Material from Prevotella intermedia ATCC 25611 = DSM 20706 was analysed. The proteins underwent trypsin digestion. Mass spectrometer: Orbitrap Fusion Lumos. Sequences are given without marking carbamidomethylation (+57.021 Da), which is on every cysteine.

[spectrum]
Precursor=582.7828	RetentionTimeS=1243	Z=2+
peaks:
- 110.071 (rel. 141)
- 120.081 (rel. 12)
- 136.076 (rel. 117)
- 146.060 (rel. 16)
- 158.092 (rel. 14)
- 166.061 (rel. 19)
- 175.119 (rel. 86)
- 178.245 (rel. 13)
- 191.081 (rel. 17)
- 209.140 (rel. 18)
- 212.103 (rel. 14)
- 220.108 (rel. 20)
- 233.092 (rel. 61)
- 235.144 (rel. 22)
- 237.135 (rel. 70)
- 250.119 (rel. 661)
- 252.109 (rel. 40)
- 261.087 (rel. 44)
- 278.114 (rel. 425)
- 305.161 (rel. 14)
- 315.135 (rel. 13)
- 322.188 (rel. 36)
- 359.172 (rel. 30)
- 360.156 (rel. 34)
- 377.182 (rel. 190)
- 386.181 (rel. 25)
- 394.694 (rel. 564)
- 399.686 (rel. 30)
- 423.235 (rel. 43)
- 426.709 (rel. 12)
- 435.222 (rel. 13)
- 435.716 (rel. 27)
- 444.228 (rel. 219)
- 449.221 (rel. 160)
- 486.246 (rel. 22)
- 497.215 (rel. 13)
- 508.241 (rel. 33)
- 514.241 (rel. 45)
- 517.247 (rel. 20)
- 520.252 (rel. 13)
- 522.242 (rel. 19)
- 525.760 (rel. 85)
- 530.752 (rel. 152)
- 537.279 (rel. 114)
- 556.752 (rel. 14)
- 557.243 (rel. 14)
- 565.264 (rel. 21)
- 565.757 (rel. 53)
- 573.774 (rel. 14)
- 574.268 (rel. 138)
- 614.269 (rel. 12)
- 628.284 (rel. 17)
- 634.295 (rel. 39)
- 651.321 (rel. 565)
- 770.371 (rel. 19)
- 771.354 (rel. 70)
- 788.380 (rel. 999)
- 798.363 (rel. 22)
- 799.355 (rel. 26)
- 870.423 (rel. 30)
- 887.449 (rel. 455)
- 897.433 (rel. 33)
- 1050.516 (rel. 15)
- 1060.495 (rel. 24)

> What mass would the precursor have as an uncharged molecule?
1163.551 Da = 2 × (m/z − 1.00728).

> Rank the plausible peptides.
NYVHNNTFR
Probability: 99%

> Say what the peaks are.
788.380 = y(6); 250.119 = a(2); 651.321 = y(5); 394.694 = y(6) 2+; 887.449 = y(7); 278.114 = b(2); 444.228 = y(7) 2+; 377.182 = b(3); 110.071 = immonium H; 574.268 = p-NH3 2+; 136.076 = immonium Y; 537.279 = y(4); 175.119 = y(1); 525.760 = y(8) 2+; 771.354 = y(6)-NH3; 237.135 = internal VH; 514.241 = b(4); 261.087 = b(2)-NH3; 423.235 = y(3); 252.109 = internal HN; 634.295 = y(5)-NH3; 322.188 = y(2); 360.156 = b(3)-NH3; 359.172 = b(3)-H2O; 870.423 = y(7)-NH3; 435.716 = y(7)-NH3 2+; 386.181 = y(6)-NH3 2+; 486.246 = a(4); 517.247 = y(8)-NH3 2+; 770.371 = y(6)-H2O; 209.140 = internal VH-CO; 628.284 = b(5); 1050.516 = y(8); 305.161 = y(2)-NH3; 158.092 = y(1)-NH3; 573.774 = p-H2O 2+; 520.252 = y(4)-NH3; 435.222 = y(7)-H2O 2+; 497.215 = b(4)-NH3; 120.081 = immonium F

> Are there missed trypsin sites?
It has none.

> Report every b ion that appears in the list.
b2, b3, b4 and b5.